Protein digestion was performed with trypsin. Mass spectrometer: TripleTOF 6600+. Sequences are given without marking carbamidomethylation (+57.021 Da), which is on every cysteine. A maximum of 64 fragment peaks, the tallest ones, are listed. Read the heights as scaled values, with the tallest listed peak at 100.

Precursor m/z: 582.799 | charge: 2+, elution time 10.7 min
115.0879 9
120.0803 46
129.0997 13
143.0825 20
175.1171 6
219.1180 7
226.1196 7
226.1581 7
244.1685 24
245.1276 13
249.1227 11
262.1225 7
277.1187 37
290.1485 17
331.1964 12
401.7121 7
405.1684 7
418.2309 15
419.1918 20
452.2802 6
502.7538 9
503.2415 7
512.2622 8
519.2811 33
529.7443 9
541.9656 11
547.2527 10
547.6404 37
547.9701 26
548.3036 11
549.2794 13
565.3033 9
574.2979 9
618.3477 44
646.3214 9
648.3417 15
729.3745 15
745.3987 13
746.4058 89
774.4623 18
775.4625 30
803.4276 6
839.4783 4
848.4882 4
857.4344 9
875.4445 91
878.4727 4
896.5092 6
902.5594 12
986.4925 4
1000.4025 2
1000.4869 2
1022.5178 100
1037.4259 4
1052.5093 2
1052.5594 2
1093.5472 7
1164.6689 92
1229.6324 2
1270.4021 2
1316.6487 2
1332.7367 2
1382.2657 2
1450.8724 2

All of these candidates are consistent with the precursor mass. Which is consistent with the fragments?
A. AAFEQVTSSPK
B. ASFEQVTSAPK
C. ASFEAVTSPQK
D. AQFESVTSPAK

(A)

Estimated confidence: very strong, 99%
Fragment annotation: 244.1685 y2; 331.1964 y3; 418.2309 y4; 519.2811 y5; 618.3477 y6; 746.4058 y7; 875.4445 y8; 1022.5178 y9; 1093.5472 y10; 143.0825 b2; 290.1485 b3; 419.1918 b4; 547.2527 b5; 646.3214 b6; 729.3745 y7-NH3; 857.4344 y8-H2O; 502.7538 y9-H2O++; 503.2415 y9-NH3++; 1000.4869 b10-H2O; 115.0879 a2; 249.1227 FE-CO internal; 277.1187 FE internal; 120.0803 immonium F